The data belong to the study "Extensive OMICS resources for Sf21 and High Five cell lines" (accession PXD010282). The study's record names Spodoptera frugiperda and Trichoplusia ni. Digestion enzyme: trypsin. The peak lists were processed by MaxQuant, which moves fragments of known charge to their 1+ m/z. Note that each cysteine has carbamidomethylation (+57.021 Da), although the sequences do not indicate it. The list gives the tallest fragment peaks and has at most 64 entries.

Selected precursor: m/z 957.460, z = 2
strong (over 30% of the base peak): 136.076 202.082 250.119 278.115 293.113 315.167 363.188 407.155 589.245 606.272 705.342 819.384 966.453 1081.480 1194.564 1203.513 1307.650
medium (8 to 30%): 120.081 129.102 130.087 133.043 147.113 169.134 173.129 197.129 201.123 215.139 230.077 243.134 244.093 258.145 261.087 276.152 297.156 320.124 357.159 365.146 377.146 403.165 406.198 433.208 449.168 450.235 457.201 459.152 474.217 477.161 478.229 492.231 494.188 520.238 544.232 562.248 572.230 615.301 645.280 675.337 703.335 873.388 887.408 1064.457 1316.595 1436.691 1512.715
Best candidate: LSNYELLDFNVNESEK
Probability correct: 99%
Theoretical neutral mass: 1912.9054 Da
Intensity explained: 78%
Backbone bonds with an ion: 14 of 15
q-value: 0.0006
Annotated peaks: 120.081 (imm F), 129.102 (y1-H2O), 130.087 (y1-NH3), 136.076 (imm Y), 147.113 (y1), 173.129 (a2), 201.123 (b2), 202.082 (internal-SN), 215.139 (internal-EL-CO), 243.134 (internal-EL), 244.093 (internal-NE), 250.119 (internal-NY-CO), 258.145 (y2-H2O), 276.152 (y2), 278.115 (internal-NY), 293.113 (internal-YE), 297.156 (b3-H2O), 315.167 (b3), 363.188 (y3), 365.146 (internal-SNY), 377.146 (internal-DFN), 406.198 (internal-YEL), 407.155 (internal-NYE), 450.235 (a4), 457.201 (internal-NVNE), 474.217 (y4-H2O), 478.229 (b4), 492.231 (y4), 494.188 (internal-SNYE), 520.238 (internal-NYEL), 589.245 (y5-NH3), 606.272 (y5), 703.335 (b6-NH3), 705.342 (y6), 819.384 (y7), 966.453 (y8), 1064.457 (y9-NH3), 1081.480 (y9), 1194.564 (y10), 1307.650 (y11), 1436.691 (y12)